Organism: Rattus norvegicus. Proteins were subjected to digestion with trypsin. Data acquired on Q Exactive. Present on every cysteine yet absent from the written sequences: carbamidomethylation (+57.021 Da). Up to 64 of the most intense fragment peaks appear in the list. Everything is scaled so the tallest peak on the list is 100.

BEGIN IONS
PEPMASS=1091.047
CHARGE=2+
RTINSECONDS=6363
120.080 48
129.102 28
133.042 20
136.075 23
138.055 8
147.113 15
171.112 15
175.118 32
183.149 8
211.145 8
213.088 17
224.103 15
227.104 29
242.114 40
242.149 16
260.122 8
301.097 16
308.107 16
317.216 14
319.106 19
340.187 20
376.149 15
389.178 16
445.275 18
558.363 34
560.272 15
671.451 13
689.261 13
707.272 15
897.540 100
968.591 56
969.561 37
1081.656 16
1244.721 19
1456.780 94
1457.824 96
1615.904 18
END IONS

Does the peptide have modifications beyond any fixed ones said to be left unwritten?
No, none to report.

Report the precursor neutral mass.
The neutral mass is 2180.079 Da, from (m/z − 1.00728) × 2.

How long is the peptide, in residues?
Residues: 20.

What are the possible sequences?
ASTFCGTPDYIAPEILQGLK - high

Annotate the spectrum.
120.08 is immonium F, 129.10 is y1-H2O, 133.04 is immonium C(cam), 136.08 is immonium Y, 147.11 is y1, 171.11 is internal GL, 213.09 is internal PD, 227.10 is internal PE, 242.11 is b3-H2O, 242.15 is internal LQ, 260.12 is b3, 301.10 is internal CGT-H2O, 308.11 is internal FC, 317.22 is y3, 319.11 is internal CGT, 340.19 is internal PEI, 376.15 is internal PDY, 389.18 is b4-H2O, 445.28 is y4, 558.36 is y5, 560.27 is internal PDYIA, 671.45 is y6, 707.27 is b7-H2O, 897.54 is y8, 968.59 is y9, 1081.66 is y10, 1244.72 is y11, 1456.78 is y13